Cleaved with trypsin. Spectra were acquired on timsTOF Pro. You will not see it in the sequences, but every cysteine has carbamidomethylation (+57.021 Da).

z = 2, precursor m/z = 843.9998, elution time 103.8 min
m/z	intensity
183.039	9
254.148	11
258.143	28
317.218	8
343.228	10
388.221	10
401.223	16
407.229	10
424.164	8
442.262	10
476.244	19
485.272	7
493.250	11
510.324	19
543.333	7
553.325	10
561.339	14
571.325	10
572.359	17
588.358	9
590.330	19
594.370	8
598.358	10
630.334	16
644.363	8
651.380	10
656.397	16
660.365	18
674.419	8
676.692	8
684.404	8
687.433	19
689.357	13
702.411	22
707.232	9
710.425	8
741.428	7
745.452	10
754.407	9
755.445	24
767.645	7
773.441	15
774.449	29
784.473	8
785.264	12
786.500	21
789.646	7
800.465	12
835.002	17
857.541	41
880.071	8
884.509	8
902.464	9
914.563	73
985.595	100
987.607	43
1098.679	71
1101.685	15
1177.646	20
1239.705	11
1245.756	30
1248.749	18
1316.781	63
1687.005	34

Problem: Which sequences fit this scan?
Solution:
  TVGIAFLAGAVVASLLGK - confident, 99%

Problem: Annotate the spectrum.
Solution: b_3 = 258.14, y_3 = 317.22, b_5 = 442.26, b_6-H2O = 571.33, a_7 = 674.42, b_7-H2O = 684.40, y_7 = 687.43, b_7 = 702.41, a_8 = 745.45, b_8-H2O = 755.45, b_8 = 773.44, y_17-H2O²⁺ = 784.47, y_8 = 786.50, parent-H2O²⁺ = 835.00, y_9 = 857.54, y_10 = 914.56, y_11 = 985.60, y_12 = 1098.68, b_14-H2O = 1239.71, y_13 = 1245.76, y_14 = 1316.78, parent = 1687.01

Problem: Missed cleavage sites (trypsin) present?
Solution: No.

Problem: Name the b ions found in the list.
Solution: b3, b5, b7 and b8.

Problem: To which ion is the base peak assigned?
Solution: Identity of m/z 985.595: y_11 - the last 11 residues (AGAVVASLLGK), charge 1+.